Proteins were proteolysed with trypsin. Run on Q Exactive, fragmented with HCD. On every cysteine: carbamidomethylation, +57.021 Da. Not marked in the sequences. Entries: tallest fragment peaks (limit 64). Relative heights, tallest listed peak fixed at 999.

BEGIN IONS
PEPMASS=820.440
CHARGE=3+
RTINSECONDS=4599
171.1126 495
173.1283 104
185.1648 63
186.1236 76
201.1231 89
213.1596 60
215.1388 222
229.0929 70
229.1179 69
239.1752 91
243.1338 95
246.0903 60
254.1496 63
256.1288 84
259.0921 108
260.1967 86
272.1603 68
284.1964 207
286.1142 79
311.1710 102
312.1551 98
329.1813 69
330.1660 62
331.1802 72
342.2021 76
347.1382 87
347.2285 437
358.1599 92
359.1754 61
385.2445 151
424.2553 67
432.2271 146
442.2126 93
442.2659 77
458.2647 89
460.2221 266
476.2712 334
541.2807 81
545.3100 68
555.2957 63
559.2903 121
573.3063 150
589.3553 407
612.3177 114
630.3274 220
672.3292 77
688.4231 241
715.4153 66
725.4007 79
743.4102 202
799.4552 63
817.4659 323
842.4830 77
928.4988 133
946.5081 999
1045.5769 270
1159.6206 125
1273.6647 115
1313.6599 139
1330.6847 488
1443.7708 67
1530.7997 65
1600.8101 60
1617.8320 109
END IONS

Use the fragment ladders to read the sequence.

The precursor has m/z 820.440 and charge 3+, which gives a neutral mass of 2458.298 Da.

The y series goes from the C-terminus, and its starting value is water plus a proton (19.018):
y2 260.1967: +241.1789 = tentatively K + L/I, order unknown
y3 347.2285: +87.0318 = S
y4 476.2712: +129.0427 = E
y5 589.3553: +113.0841 = L/I
y6 688.4231: +99.0678 = V
y7 817.4659: +129.0428 = E
y8 946.5081: +129.0422 = E
y9 1045.5769: +99.0688 = V
y10 1159.6206: +114.0437 = N
y11 1273.6647: +114.0441 = N
y12 1330.6847: +57.0200 = G
y13 1443.7708: +113.0861 = L/I
y14 1530.7997: +87.0289 = S
y15 1617.8320: +87.0323 = S
From the end of the y ladder to the whole peptide (MH+): 841.47 = a gap, left open

The b series goes from the N-terminus, and its starting value is a proton (1.007):
b2 171.1126: +170.1053 = tentatively A + V, or G + L/I, order unknown
b3 284.1964: +113.0838 = L/I
b4 385.2445: +101.0481 = T
b5 442.2659: +57.0214 = G
b6 573.3063: +131.0404 = M
b7 630.3274: +57.0211 = G
b8 743.4102: +113.0828 = L/I
b9 842.4830: +99.0728 = V

So far the sequence reads {170.1053}LTGMGLVSSLGNNVEEVLES{241.1789}, with masses in place of the unread parts. Any L could be I.

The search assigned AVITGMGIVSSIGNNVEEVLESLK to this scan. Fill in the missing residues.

The gap of 170.1053 is AV, calculated 170.106.
The gap of 241.1789 is LK, calculated 241.179.
The whole peptide comes to 2458.299 Da, against 2458.298 measured.

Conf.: secure, 99%
Fragment assignments: 171.1126 -> b2 | 173.1283 -> int. SI-CO | 185.1648 -> int. VI-CO | 201.1231 -> int. SI | 213.1596 -> int. VI | 215.1388 -> int. IT | 229.0929 -> int. NN | 229.1179 -> int. VE | 243.1338 -> int. LE | 246.0903 -> int. GMG | 254.1496 -> int. ITG-H2O | 259.0921 -> int. EE | 260.1967 -> y2 | 272.1603 -> int. ITG | 284.1964 -> b3 | 286.1142 -> int. GNN | 312.1551 -> int. LES-H2O | 330.1660 -> int. LES | 342.2021 -> int. EVL | 347.1382 -> int. TGMG | 347.2285 -> y3 | 358.1599 -> int. VEE | 359.1754 -> int. GMGI | 385.2445 -> b4 | 424.2553 -> b5-H2O | 442.2659 -> b5 | 458.2647 -> y4-H2O | 476.2712 -> y4 | 545.3100 -> a6 | 555.2957 -> b6-H2O | 573.3063 -> b6 | 589.3553 -> y5 | 612.3177 -> b7-H2O | 630.3274 -> b7 | 688.4231 -> y6 | 715.4153 -> a8 | 725.4007 -> b8-H2O | 743.4102 -> b8 | 799.4552 -> y7-H2O | 817.4659 -> y7 | 842.4830 -> b9 | 928.4988 -> y8-H2O | 946.5081 -> y8 | 1045.5769 -> y9 | 1159.6206 -> y10 | 1273.6647 -> y11 | 1313.6599 -> y12-NH3 | 1330.6847 -> y12 | 1443.7708 -> y13 | 1530.7997 -> y14 | 1600.8101 -> y15-NH3 | 1617.8320 -> y15